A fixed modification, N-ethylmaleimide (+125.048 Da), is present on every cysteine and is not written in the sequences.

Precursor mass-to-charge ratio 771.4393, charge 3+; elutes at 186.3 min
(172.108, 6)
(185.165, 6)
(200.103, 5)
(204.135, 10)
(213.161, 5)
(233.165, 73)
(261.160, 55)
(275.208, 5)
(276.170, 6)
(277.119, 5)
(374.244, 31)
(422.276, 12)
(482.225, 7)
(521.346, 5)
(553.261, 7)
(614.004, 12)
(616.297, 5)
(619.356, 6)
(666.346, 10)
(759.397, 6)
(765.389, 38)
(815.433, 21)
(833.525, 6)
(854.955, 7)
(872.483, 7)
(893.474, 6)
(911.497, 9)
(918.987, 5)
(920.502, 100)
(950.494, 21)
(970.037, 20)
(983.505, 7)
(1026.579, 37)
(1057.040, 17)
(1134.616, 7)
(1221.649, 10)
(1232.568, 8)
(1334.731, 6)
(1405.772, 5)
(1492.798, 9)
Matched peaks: 275.208 is y2 +KK, 422.276 is y3 +F, 521.346 is y4 +V, 833.525 is y7 +QAL, 1134.616 is y10 +GED, 1221.649 is y11 +S, 1334.731 is y12 +L, 1405.772 is y13 +A, 1492.798 is y14 +S, 815.433 is y15++ +H, 920.502 is y17++ +PL, 970.037 is y18++ +V, 1026.579 is y19++ +L, 261.160 is b2 +FI, 374.244 is b3 +L, 911.497 is y17-H2O++, 233.165 is a2, 185.165 is int LV-CO, 213.161 is int LV, 276.170 is int FK, 619.356 is int PLHSAL
ID: FILVPLHSALSGEDQALVFKK, high, 99%
Modified residues: none
Elemental formula: C109H174N26O29
Matched intensity: 69%
Bonds covered: 13 of 20
Measured neutral mass: 2311.296 Da
Apparently also in the isolation window: QAFEQFRVDQLGGAVLAYDGK (3+, m/z 771.39): 200.103 is b2, 204.135 is y2, 482.225 is y4, 553.261 is y5, 666.346 is y6, 893.474 is y9, 950.494 is y10

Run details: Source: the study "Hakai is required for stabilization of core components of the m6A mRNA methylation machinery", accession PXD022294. Species sampled: Drosophila melanogaster. The study asks how the E3 ubiquitin ligase Hakai contributes to the m6A mRNA methyltransferase complex in Drosophila S2R+ cells. Proteome analyses compared Hakai-depleted cells with lacZ dsRNA control cells using SILAC forward and reverse label swaps, and label-free proteomes were acquired for control knockdowns. Conditions of this sample: strain: S2R+; material: cells; genotype: control knockdown (lacZ dsRNA). The digestion used trypsin. The instrument in this experiment was Q Exactive Plus; ions were fragmented by HCD.